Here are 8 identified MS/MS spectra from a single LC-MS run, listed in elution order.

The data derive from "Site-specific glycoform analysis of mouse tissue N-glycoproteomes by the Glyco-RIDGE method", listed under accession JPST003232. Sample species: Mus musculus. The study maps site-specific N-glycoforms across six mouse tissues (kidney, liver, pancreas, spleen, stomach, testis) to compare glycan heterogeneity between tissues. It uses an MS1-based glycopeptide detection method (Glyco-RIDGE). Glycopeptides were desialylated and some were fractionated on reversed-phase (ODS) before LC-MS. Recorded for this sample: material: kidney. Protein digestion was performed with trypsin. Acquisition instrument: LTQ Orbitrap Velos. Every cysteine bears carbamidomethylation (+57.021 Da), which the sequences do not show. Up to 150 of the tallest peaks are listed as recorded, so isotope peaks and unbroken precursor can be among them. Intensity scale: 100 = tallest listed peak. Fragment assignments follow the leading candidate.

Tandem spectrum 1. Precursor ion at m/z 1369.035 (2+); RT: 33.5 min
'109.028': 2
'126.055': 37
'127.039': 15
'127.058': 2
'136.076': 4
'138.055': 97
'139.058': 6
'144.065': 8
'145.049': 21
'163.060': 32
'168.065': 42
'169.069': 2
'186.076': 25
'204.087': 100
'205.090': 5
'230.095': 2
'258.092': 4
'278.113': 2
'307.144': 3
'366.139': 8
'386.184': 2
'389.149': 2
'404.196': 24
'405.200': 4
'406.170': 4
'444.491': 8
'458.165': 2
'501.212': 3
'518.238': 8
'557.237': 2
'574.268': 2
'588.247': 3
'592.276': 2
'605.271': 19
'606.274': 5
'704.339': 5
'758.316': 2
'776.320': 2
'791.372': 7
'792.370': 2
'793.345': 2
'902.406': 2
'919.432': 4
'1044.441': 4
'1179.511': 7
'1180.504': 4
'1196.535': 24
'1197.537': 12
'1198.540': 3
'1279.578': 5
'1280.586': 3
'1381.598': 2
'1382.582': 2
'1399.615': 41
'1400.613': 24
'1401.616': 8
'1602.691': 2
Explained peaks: [(136.076, "imm. Y"), (138.055, "oxonium HexNAc fragment"), (139.058, "oxonium HexNAc fragment isotope"), (144.065, "oxonium HexNAc fragment"), (168.065, "oxonium HexNAc-2H2O"), (169.069, "oxonium HexNAc-2H2O isotope"), (186.076, "oxonium HexNAc-H2O"), (204.087, "oxonium HexNAc"), (205.090, "oxonium HexNAc isotope"), (230.095, "internal-PC-CO"), (258.092, "internal-PC"), (278.113, "b2+"), (307.144, "y2+"), (366.139, "oxonium HexHexNAc"), (386.184, "y3-H2O+"), (389.149, "b3-NH3+"), (404.196, "y3+"), (405.200, "y3+ isotope"), (406.170, "b3+"), (501.212, "y4-NH3+"), (518.238, "y4+"), (574.268, "b5-H2O+"), (588.247, "y5-NH3+"), (592.276, "b5+"), (605.271, "y5+"), (606.274, "y5+ isotope"), (704.339, "y6+"), (776.320, "b7-NH3+"), (791.372, "y7+"), (792.370, "y7+ isotope"), (793.345, "b7+"), (902.406, "y8-NH3+"), (919.432, "y8+"), (1196.535, "Y0+"), (1197.537, "Y0+ isotope"), (1198.540, "Y0+ 2nd isotope"), (1399.615, "Y1+"), (1400.613, "Y1+ isotope"), (1401.616, "Y1+ 2nd isotope"), (1602.691, "Y2+")]
Shortlist:
* YN[Glycan:HexNAc2Hex7]QSVSNPCK	very likely, 90%

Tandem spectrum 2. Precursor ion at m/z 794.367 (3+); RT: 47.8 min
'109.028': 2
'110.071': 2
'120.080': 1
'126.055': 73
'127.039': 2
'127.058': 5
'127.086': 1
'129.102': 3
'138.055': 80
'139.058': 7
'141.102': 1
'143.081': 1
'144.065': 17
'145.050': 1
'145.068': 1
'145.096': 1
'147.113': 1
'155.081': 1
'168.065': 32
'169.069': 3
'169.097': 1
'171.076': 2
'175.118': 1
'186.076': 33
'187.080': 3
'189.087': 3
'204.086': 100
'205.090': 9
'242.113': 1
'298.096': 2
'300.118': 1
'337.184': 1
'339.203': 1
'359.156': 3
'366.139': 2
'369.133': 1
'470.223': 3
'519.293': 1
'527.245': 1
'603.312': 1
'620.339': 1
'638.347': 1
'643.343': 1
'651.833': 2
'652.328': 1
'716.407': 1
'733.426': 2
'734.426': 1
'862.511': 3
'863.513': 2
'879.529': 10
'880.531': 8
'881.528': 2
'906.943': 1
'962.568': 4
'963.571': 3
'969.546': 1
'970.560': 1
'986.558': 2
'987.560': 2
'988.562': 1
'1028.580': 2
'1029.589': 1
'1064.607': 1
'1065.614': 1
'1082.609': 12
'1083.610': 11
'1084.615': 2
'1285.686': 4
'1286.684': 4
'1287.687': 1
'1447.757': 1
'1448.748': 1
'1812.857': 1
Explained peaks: [(129.102, "y1-H2O+"), (138.055, "oxonium HexNAc fragment"), (139.058, "oxonium HexNAc fragment isotope"), (144.065, "oxonium HexNAc fragment"), (145.068, "oxonium HexNAc fragment isotope"), (168.065, "oxonium HexNAc-2H2O"), (169.069, "oxonium HexNAc-2H2O isotope"), (186.076, "oxonium HexNAc-H2O"), (187.080, "oxonium HexNAc-H2O isotope"), (204.086, "oxonium HexNAc"), (205.090, "oxonium HexNAc isotope"), (366.139, "oxonium HexHexNAc"), (519.293, "b4+"), (638.347, "y5+"), (733.426, "b6+"), (734.426, "b6+ isotope"), (879.529, "Y0+"), (880.531, "Y0+ isotope"), (881.528, "Y0+ 2nd isotope"), (1082.609, "Y1+"), (1083.610, "Y1+ isotope"), (1084.615, "Y1+ 2nd isotope"), (1285.686, "Y2+"), (1286.684, "Y2+ isotope"), (1287.687, "Y2+ 2nd isotope"), (1447.757, "Y3+"), (1448.748, "Y3+ isotope")]
Shortlist:
* KLN[Glycan:HexNAc5Hex3]YTLK	very likely, 90%

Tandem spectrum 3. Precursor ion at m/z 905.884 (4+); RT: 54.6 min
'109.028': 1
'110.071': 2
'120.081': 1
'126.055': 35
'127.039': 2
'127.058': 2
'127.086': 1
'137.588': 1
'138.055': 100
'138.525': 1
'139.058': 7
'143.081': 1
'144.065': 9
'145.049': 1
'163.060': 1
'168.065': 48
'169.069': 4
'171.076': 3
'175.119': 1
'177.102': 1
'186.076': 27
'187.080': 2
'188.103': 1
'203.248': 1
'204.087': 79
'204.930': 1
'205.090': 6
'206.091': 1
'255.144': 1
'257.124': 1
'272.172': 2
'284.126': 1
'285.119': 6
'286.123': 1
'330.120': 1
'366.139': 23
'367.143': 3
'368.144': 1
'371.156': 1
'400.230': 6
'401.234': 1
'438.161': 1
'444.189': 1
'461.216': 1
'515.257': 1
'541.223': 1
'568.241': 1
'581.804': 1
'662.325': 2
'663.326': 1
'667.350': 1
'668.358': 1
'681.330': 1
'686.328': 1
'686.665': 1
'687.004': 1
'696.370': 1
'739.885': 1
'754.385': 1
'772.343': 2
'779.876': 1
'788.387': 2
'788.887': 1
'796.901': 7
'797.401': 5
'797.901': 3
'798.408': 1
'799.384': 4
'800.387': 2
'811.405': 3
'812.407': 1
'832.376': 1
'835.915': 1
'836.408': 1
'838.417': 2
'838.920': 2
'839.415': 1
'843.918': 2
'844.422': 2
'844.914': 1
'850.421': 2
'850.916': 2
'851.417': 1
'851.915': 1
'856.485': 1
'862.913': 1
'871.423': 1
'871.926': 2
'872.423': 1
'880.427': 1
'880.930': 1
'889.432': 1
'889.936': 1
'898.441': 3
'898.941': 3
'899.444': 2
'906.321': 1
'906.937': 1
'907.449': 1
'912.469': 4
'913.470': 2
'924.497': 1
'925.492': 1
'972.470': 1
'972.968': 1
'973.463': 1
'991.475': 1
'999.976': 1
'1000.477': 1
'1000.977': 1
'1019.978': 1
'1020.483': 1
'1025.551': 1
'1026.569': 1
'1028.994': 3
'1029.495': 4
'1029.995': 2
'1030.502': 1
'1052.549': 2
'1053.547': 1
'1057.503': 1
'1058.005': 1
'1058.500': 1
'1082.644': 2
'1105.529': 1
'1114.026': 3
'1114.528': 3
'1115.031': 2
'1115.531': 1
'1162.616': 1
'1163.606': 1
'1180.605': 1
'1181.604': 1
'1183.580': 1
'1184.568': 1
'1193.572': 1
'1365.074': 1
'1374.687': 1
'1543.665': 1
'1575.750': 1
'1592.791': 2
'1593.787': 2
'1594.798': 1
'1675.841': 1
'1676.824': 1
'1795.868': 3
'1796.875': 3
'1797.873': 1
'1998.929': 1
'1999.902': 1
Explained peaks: [(110.071, "imm. H"), (138.055, "oxonium HexNAc fragment"), (139.058, "oxonium HexNAc fragment isotope"), (144.065, "oxonium HexNAc fragment"), (168.065, "oxonium HexNAc-2H2O"), (169.069, "oxonium HexNAc-2H2O isotope"), (175.119, "y1+"), (186.076, "oxonium HexNAc-H2O"), (187.080, "oxonium HexNAc-H2O isotope"), (204.087, "oxonium HexNAc"), (205.090, "oxonium HexNAc isotope"), (206.091, "oxonium HexNAc 2nd isotope"), (272.172, "y2+"), (285.119, "b3-H2O+"), (286.123, "b3-H2O+ isotope"), (366.139, "oxonium HexHexNAc"), (367.143, "oxonium HexHexNAc isotope"), (368.144, "oxonium HexHexNAc 2nd isotope"), (400.230, "y3+"), (401.234, "y3+ isotope"), (662.325, "y5+"), (663.326, "y5+ isotope"), (681.330, "b6+"), (796.901, "Y0++"), (797.401, "Y0++ isotope"), (797.901, "Y0++ 2nd isotope"), (798.408, "Y0++ 3rd isotope"), (799.384, "y6+"), (800.387, "y6+ isotope"), (898.441, "Y1++"), (898.941, "Y1++ isotope"), (899.444, "Y1++ 2nd isotope"), (912.469, "y7+"), (913.470, "y7+ isotope"), (999.976, "Y2++"), (1000.477, "Y2++ isotope"), (1000.977, "Y2++ 2nd isotope"), (1025.551, "y8+"), (1162.616, "y9+"), (1592.791, "Y0+"), (1593.787, "Y0+ isotope"), (1594.798, "Y0+ 2nd isotope"), (1795.868, "Y1+"), (1796.875, "Y1+ isotope"), (1797.873, "Y1+ 2nd isotope")]
Shortlist:
* NSTQHIIHFDQPR carrying about 2028 Da of N-glycan of unsettled composition	very likely, 90%

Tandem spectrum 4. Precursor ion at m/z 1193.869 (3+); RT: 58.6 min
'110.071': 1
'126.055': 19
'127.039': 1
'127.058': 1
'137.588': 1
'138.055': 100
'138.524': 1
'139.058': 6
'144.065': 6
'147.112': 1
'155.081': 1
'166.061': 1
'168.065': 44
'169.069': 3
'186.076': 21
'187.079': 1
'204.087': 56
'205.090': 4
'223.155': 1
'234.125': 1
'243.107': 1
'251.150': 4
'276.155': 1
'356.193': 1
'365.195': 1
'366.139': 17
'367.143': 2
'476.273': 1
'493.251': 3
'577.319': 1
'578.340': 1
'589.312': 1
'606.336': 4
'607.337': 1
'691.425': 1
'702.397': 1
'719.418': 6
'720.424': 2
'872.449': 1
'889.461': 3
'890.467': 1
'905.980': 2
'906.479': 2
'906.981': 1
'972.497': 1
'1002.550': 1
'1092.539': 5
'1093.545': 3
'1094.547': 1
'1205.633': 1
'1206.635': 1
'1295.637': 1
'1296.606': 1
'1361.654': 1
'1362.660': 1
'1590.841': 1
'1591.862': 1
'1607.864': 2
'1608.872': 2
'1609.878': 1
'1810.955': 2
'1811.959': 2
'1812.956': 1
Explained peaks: [(138.055, "oxonium HexNAc fragment"), (139.058, "oxonium HexNAc fragment isotope"), (144.065, "oxonium HexNAc fragment"), (168.065, "oxonium HexNAc-2H2O"), (169.069, "oxonium HexNAc-2H2O isotope"), (186.076, "oxonium HexNAc-H2O"), (187.079, "oxonium HexNAc-H2O isotope"), (204.087, "oxonium HexNAc"), (205.090, "oxonium HexNAc isotope"), (243.107, "internal-NQ"), (251.150, "b2+"), (356.193, "internal-NQL"), (365.195, "b3+"), (366.139, "oxonium HexHexNAc"), (367.143, "oxonium HexHexNAc isotope"), (493.251, "b4+"), (578.340, "a5+"), (606.336, "b5+"), (607.337, "b5+ isotope"), (691.425, "a6+"), (719.418, "b6+"), (720.424, "b6+ isotope"), (889.461, "y8+"), (890.467, "y8+ isotope"), (905.980, "Y1++"), (906.479, "Y1++ isotope"), (906.981, "Y1++ 2nd isotope"), (1607.864, "Y0+"), (1608.872, "Y0+ isotope"), (1609.878, "Y0+ 2nd isotope"), (1810.955, "Y1+"), (1811.959, "Y1+ isotope"), (1812.956, "Y1+ 2nd isotope")]
Shortlist:
* LHNQLLPNTTTVEK plus an N-glycan near 1972 Da; its composition is open	very likely, 90%

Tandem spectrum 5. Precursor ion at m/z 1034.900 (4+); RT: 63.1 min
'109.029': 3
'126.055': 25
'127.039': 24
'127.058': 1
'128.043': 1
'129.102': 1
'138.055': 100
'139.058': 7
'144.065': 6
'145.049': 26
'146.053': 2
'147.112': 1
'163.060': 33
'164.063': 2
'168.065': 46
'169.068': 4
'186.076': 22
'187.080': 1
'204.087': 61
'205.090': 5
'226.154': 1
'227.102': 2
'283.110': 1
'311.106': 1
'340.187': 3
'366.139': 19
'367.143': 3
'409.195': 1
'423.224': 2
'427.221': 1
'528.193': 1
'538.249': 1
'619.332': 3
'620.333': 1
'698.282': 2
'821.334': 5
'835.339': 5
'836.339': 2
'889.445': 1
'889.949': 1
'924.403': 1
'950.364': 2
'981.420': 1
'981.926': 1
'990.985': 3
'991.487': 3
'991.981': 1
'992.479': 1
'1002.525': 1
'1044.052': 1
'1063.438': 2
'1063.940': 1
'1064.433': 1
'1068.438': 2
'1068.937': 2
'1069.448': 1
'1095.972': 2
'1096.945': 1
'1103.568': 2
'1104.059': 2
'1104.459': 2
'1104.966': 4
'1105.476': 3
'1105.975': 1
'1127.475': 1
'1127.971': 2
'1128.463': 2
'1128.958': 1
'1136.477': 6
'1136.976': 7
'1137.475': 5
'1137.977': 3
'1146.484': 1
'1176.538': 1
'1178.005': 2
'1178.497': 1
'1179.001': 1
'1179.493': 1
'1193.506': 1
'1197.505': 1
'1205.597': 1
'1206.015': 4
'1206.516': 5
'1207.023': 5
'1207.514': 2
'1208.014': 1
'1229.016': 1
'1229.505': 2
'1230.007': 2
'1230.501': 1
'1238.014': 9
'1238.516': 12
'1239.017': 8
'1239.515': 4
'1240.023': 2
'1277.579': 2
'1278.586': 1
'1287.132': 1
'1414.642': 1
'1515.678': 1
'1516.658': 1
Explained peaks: [(129.102, "y1-H2O+"), (138.055, "oxonium HexNAc fragment"), (139.058, "oxonium HexNAc fragment isotope"), (144.065, "oxonium HexNAc fragment"), (147.112, "y1+"), (168.065, "oxonium HexNAc-2H2O"), (169.068, "oxonium HexNAc-2H2O isotope"), (186.076, "oxonium HexNAc-H2O"), (187.080, "oxonium HexNAc-H2O isotope"), (204.087, "oxonium HexNAc"), (205.090, "oxonium HexNAc isotope"), (283.110, "a2+"), (366.139, "oxonium HexHexNAc"), (367.143, "oxonium HexHexNAc isotope"), (423.224, "y3+"), (538.249, "y4+"), (698.282, "y5+"), (835.339, "y6+"), (836.339, "y6+ isotope"), (924.403, "y15++"), (950.364, "y7+"), (1063.438, "y8+"), (1064.433, "y8+ isotope"), (1136.477, "Y0++"), (1136.976, "Y0++ isotope"), (1137.475, "Y0++ 2nd isotope"), (1137.977, "Y0++ 3rd isotope"), (1176.538, "y9+"), (1238.014, "Y1++"), (1238.516, "Y1++ isotope"), (1239.017, "Y1++ 2nd isotope"), (1239.515, "Y1++ 3rd isotope"), (1277.579, "y10+"), (1278.586, "y10+ isotope"), (1414.642, "y11+"), (1515.678, "y12+")]
Shortlist:
* M[Oxidation]YN[Glycan:HexNAc2Hex9]CTATHTLLDHCDFEK	very likely, 90%

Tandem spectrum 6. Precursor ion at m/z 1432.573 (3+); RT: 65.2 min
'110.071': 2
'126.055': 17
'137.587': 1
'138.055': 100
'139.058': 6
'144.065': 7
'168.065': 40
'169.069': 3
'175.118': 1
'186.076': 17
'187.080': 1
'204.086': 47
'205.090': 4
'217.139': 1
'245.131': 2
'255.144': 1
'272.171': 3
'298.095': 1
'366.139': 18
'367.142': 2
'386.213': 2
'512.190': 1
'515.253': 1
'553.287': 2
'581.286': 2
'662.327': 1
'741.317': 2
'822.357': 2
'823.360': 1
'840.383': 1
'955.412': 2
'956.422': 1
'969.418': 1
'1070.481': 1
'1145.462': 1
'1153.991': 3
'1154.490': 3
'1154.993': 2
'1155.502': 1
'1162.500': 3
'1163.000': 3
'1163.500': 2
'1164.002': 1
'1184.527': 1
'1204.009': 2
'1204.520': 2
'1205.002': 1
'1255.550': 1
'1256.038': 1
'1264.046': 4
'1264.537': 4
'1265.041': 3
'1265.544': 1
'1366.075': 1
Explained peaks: [(110.071, "imm. H"), (138.055, "oxonium HexNAc fragment"), (139.058, "oxonium HexNAc fragment isotope"), (144.065, "oxonium HexNAc fragment"), (168.065, "oxonium HexNAc-2H2O"), (169.069, "oxonium HexNAc-2H2O isotope"), (186.076, "oxonium HexNAc-H2O"), (187.080, "oxonium HexNAc-H2O isotope"), (204.086, "oxonium HexNAc"), (205.090, "oxonium HexNAc isotope"), (245.131, "b2+"), (272.171, "y2+"), (298.095, "internal-HC"), (366.139, "oxonium HexHexNAc"), (367.142, "oxonium HexHexNAc isotope"), (386.213, "y3+"), (512.190, "internal-HCVD"), (515.253, "y4+"), (553.287, "a5+"), (581.286, "b5+"), (741.317, "b6+"), (822.357, "y6+"), (823.360, "y6+ isotope"), (840.383, "b7+"), (955.412, "b8+"), (956.422, "b8+ isotope"), (969.418, "y7+"), (1162.500, "Y0++"), (1163.000, "Y0++ isotope"), (1163.500, "Y0++ 2nd isotope"), (1164.002, "Y0++ 3rd isotope"), (1264.046, "Y1++"), (1264.537, "Y1++ isotope"), (1265.041, "Y1++ 2nd isotope"), (1265.544, "Y1++ 3rd isotope")]
Shortlist:
* MLAQHCVDANNTFCFENPR carrying about 1972 Da of N-glycan of unsettled composition	very likely, 90%

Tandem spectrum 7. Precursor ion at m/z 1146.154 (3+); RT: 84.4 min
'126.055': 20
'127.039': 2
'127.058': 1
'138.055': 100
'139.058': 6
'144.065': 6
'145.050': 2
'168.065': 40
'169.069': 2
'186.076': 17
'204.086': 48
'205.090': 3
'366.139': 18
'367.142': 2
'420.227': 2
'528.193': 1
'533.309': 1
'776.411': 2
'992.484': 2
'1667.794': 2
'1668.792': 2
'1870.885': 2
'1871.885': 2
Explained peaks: [(138.055, "oxonium HexNAc fragment"), (139.058, "oxonium HexNAc fragment isotope"), (144.065, "oxonium HexNAc fragment"), (168.065, "oxonium HexNAc-2H2O"), (169.069, "oxonium HexNAc-2H2O isotope"), (186.076, "oxonium HexNAc-H2O"), (204.086, "oxonium HexNAc"), (205.090, "oxonium HexNAc isotope"), (366.139, "oxonium HexHexNAc"), (367.142, "oxonium HexHexNAc isotope"), (420.227, "y3+"), (528.193, "oxonium Hex2HexNAc"), (533.309, "y4+"), (776.411, "y6+"), (992.484, "y8+"), (1667.794, "Y0+"), (1668.792, "Y0+ isotope"), (1870.885, "Y1+"), (1871.885, "Y1+ isotope")]
Shortlist:
* FSLVNDSEGWLCIK carrying about 1769 Da of N-glycan of unsettled composition	very likely, 90%

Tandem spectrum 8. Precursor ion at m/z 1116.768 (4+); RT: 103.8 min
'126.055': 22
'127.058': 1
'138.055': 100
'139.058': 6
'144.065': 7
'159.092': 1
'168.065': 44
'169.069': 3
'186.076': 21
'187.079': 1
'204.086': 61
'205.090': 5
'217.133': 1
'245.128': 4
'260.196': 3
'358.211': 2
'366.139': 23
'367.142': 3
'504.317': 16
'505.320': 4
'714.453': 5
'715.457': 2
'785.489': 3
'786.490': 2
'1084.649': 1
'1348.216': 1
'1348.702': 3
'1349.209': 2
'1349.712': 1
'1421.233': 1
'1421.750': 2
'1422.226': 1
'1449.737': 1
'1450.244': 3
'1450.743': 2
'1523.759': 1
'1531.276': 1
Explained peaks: [(138.055, "oxonium HexNAc fragment"), (139.058, "oxonium HexNAc fragment isotope"), (144.065, "oxonium HexNAc fragment"), (159.092, "imm. W"), (168.065, "oxonium HexNAc-2H2O"), (169.069, "oxonium HexNAc-2H2O isotope"), (186.076, "oxonium HexNAc-H2O"), (187.079, "oxonium HexNAc-H2O isotope"), (204.086, "oxonium HexNAc"), (205.090, "oxonium HexNAc isotope"), (217.133, "internal-PF-CO"), (245.128, "internal-PF"), (260.196, "y2+"), (358.211, "internal-IPF"), (366.139, "oxonium HexHexNAc"), (367.142, "oxonium HexHexNAc isotope"), (504.317, "y4+"), (505.320, "y4+ isotope"), (714.453, "y6+"), (715.457, "y6+ isotope"), (785.489, "y7+"), (786.490, "y7+ isotope"), (1084.649, "y9+"), (1348.216, "Y1++"), (1449.737, "Y2++"), (1450.244, "Y2++ isotope"), (1450.743, "Y2++ 2nd isotope")]
Shortlist:
* SNVTRPSEFNYIWIAPIPFLK carrying about 1972 Da of N-glycan of unsettled composition	very likely, 90%